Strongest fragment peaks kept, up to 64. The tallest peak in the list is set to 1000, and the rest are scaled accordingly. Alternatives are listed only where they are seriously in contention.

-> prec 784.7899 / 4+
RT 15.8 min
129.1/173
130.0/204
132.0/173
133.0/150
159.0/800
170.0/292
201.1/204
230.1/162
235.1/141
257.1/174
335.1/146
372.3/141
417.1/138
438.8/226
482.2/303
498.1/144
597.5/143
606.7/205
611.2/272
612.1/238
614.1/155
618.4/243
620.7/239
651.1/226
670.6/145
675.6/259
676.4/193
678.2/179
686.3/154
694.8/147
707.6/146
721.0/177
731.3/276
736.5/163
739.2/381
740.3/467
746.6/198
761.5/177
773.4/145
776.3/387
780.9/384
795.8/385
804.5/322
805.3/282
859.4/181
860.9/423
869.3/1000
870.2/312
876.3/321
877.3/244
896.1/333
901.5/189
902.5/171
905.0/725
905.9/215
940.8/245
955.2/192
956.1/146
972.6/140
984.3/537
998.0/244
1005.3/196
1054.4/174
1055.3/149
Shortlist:
1. WSC(cam)PHC(cam)EADGGAAEEEDDDEHQEFC(cam)R	0.99
Elemental formula: C125H174N38O52S3
Matched intensity: 38%
Bond coverage: 13 of 25
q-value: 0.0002
Ions assigned:
ion	m/z
y13++	869.3
immonium W	159.0
y14++	905.0
y25+++	984.3
y11++	740.3
y5	739.2
y6	876.3
y3	482.2
y4	611.2
y15++	940.8
y9++	618.4
y6++	438.8
y7	1005.3
y24+++	955.2
y6-NH3	859.4
y2	335.1

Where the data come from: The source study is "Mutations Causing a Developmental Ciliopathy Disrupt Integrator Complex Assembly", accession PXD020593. The study covers Drosophila melanogaster and Homo sapiens. Digestion: trypsin. The instrument used was Orbitrap Fusion. Fragment tolerance: 0.5 m/z.